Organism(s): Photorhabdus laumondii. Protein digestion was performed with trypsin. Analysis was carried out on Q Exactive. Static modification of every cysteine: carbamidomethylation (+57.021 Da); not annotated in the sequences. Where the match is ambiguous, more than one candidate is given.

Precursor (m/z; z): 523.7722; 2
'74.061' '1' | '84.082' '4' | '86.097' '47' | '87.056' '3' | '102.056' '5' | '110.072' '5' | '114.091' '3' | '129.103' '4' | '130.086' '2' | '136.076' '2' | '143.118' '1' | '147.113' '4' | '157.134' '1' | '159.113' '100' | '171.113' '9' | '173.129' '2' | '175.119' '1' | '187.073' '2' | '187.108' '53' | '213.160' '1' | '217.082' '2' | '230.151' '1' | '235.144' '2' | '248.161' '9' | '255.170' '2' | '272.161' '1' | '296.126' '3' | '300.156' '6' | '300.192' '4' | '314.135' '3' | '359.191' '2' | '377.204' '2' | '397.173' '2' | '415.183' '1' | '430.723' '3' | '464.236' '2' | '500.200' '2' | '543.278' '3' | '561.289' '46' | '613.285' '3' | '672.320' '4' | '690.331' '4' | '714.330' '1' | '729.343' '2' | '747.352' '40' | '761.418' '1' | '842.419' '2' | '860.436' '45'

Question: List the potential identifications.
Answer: SVLGEPSETK, 99%

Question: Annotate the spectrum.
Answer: [(147.11, "y1 +K"), (248.16, "y2 +T"), (377.20, "y3 +E"), (464.24, "y4 +S"), (561.29, "y5 +P"), (690.33, "y6 +E"), (747.35, "y7 +G"), (860.44, "y8 +L"), (430.72, "y8++"), (187.11, "b2 +SV"), (300.19, "b3 +L"), (129.10, "y1-H2O"), (130.09, "y1-NH3"), (230.15, "y2-H2O"), (359.19, "y3-H2O"), (543.28, "y5-H2O"), (672.32, "y6-H2O"), (729.34, "y7-H2O"), (842.42, "y8-H2O"), (159.11, "a2"), (143.12, "internal LG-CO"), (171.11, "internal LG"), (187.07, "internal GE"), (213.16, "internal VL"), (217.08, "internal SE"), (296.13, "internal EPS-H2O"), (300.16, "internal LGE"), (314.14, "internal EPS"), (415.18, "internal PSET"), (74.06, "Imm-T"), (84.08, "Imm-K-NH3"), (86.10, "Imm-L/I"), (102.06, "Imm-E")]

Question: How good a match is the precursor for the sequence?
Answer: By calculation the m/z is 523.7719, which means an error of +0.7 ppm.